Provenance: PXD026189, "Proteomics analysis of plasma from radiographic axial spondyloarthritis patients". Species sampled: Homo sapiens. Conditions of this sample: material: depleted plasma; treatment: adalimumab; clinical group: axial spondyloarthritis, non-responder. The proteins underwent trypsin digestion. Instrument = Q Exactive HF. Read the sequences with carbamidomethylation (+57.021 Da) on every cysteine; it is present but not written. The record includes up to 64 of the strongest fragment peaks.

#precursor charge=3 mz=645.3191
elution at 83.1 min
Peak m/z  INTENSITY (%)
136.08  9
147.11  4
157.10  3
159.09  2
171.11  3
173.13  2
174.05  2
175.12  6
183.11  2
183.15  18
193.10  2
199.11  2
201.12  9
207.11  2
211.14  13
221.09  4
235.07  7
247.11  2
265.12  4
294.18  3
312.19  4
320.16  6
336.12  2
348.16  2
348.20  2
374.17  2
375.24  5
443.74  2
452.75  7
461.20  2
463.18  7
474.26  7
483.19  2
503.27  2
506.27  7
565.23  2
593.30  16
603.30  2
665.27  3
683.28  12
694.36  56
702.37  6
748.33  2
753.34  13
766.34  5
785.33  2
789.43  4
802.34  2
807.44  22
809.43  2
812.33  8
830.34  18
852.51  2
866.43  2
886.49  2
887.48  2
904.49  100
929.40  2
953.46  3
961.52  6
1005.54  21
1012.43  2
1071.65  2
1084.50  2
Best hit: M[+15.9949]SLDYGFVTPLTSMSIR
Confidence: 0.99
Calculated monoisotopic mass: 1932.9325 Da; Explained intensity: 83%; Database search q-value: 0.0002; Protein match: Inter-alpha-trypsin inhibitor heavy chain H1 (ITIH1, P19827); Order not fixed by the main ion series: M1-S2, Y5-G6, S15-I16
Annotated peaks: 904.49 [y8]; 694.36 [y6]; 807.44 [y7]; 1005.54 [y9]; 830.34 [b7]; 183.15 [int PL-CO]; 593.30 [y5]; 211.14 [int PL]; 683.28 [b6]; 201.12 [int SL]; 136.08 [Y immonium]; 812.33 [b7-H2O]; 506.27 [y4]; 463.18 [b4]; 235.07 [b2]; 452.75 [y8^2+]; 320.16 [a3]; 175.12 [y1]; 766.34 [b7-CH4SO]; 375.24 [y3]; 789.43 [y7-H2O]; 221.09 [int YG]; 312.19 [int TPL]; 294.18 [int TPL-H2O]; 171.11 [int TP-CO]; 802.34 [a7]; 929.40 [b8]; 443.74 [y8-H2O^2+]; 336.12 [int DYG]; 199.11 [int TP]; 348.16 [b3]; 183.11 [int SL-H2O]; 173.13 [int SL-CO]; 193.10 [int YG-CO]; 886.49 [y8-H2O]; 887.48 [y8-NH3]; 503.27 [y9^2+]; 483.19 [int DYGF]